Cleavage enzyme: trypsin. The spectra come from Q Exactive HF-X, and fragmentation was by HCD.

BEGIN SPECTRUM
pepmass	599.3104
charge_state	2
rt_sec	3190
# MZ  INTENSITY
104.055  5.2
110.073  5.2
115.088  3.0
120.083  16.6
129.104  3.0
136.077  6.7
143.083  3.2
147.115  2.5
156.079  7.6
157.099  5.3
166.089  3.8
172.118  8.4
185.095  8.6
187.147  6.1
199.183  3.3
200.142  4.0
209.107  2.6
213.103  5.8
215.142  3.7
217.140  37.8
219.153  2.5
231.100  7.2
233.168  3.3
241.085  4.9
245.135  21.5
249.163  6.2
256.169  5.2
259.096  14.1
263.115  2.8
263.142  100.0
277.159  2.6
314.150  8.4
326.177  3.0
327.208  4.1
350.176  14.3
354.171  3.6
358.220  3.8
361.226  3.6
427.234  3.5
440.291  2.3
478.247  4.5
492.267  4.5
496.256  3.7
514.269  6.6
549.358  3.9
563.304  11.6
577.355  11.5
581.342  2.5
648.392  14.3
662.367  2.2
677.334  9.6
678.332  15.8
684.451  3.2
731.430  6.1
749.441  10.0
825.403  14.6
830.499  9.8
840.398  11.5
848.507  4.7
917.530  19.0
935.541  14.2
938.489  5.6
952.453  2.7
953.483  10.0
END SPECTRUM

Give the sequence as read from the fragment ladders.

Precursor (2+) at m/z 599.3104: neutral mass 1196.606 Da.

In the y series, reading runs from the C-terminus and begins at water plus a proton (19.018):
y1 156.079: +137.061 = H
y2 213.103: +57.024 = G
y3 314.150: +101.047 = T
y4 427.234: +113.084 = L/I
y5 514.269: +87.035 = S
y6 677.334: +163.065 = Y
y7 840.398: +163.064 = Y
y8 953.483: +113.085 = L/I
From the final y ion to the whole peptide (MH+): 244.13 = tentatively F + P, or L/I + M, order unknown

b ladder, starting at 1.007 for a proton, read from the N-terminus:
b2 245.135: +244.128 = tentatively F + P, or L/I + M, order unknown
b3 358.220: +113.085 = L/I

The steps fix [244.128 Da]LYYSLTGH, where a mass stands for residues that they leave open. L stands for leucine or isoleucine, which have the same mass.

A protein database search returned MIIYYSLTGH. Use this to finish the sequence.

MI weighs 244.125, for the gap of 244.128.
Calculated mass 1196.590 Da; observed 1196.606 Da.

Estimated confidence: very strong, 99%
Identified fragments: 156.079 = y1+ | 213.103 = y2+ | 314.150 = y3+ | 427.234 = y4+ | 514.269 = y5+ | 677.334 = y6+ | 840.398 = y7+ | 953.483 = y8+ | 245.135 = b2+ | 358.220 = b3+ | 496.256 = y5-H2O+ | 217.140 = a2+ | 104.055 = Imm-M | 110.073 = Imm-H | 136.077 = Imm-Y